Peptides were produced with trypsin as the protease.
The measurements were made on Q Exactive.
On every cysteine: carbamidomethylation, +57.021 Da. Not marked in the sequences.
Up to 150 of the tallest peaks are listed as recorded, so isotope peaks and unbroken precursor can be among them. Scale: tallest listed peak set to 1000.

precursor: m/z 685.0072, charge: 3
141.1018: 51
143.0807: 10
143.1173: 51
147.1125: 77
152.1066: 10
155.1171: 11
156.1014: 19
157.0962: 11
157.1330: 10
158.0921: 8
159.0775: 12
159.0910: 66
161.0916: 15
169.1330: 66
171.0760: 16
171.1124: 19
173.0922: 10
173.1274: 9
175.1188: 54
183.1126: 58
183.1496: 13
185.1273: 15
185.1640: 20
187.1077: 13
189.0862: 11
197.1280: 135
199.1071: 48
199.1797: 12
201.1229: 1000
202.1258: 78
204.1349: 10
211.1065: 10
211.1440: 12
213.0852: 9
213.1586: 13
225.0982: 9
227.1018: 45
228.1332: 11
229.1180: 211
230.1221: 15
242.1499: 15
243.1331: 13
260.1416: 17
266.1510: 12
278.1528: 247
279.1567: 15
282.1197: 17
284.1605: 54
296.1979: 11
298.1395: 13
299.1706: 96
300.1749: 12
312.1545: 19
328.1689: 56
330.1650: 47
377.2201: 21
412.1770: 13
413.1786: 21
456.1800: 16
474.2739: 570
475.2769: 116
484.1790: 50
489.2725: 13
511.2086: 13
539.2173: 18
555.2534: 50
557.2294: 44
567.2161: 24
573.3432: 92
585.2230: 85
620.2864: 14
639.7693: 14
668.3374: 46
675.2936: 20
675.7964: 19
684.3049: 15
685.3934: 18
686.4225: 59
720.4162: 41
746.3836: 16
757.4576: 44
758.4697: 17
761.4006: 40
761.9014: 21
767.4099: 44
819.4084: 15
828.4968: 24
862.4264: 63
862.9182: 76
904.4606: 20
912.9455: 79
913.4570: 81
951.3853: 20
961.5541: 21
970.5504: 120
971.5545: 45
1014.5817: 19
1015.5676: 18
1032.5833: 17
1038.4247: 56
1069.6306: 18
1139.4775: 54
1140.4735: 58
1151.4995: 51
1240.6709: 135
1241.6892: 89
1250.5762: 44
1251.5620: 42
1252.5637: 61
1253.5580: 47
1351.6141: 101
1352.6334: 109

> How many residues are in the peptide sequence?
Peptide length = 19 residues.

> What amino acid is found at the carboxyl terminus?
Lysine, written K.

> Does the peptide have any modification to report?
The answer is no.

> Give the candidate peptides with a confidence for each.
DLTSDGSHPEWAAIVPVMK - confident

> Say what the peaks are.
{"147.1125": "y1", "278.1528": "y2", "377.2201": "y3", "474.2739": "y4", "573.3432": "y5", "757.4576": "y7", "828.4968": "y8", "1014.5817": "y9", "1240.6709": "y11", "761.4006": "y14(2+)", "862.4264": "y16(2+)", "912.9455": "y17(2+)", "229.1180": "b2", "330.1650": "b3", "260.1416": "y2-18", "211.1065": "b2-18", "312.1545": "b3-18", "511.2086": "b10-18(2+)", "639.7693": "b12-18(2+)", "675.2936": "b13-18(2+)", "201.1229": "a2", "143.0807": "internal-AA", "157.1330": "internal-AI-28", "161.0916": "internal-TS-28", "169.1330": "internal-VP-28", "171.0760": "internal-TS-18", "185.1273": "internal-AI", "185.1640": "internal-IV-28", "189.0862": "internal-TS", "197.1280": "internal-VP", "199.1071": "internal-PE-28", "213.1586": "internal-IV", "225.0982": "internal-SH", "227.1018": "internal-PE", "282.1197": "internal-GSH", "296.1979": "internal-VPV", "328.1689": "internal-PVM", "413.1786": "internal-PEW", "555.2534": "internal-PEWAA", "668.3374": "internal-PEWAAI", "159.0910": "imm. W", "202.1258": "a2 13C", "230.1221": "b2 13C", "279.1567": "y2 13C", "475.2769": "y4 13C", "675.7964": "b13-18(2+) 13C", "761.9014": "y14(2+) 13C"}

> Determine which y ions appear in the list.
y1, y2, y3, y4, y5, y7, y8, y9, y11, y14, y16 and y17.

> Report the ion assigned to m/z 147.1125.
m/z 147.1125 is due to y1, that is, the last residue (K), charge 1+.

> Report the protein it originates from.
60S acidic ribosomal protein P0 (PANT1444_LOCUS3952, A0A7S0E6J0), residues 64 to 82.

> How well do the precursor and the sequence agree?
Compared with the calculated m/z (685.0068), the error amounts to +0.6 ppm.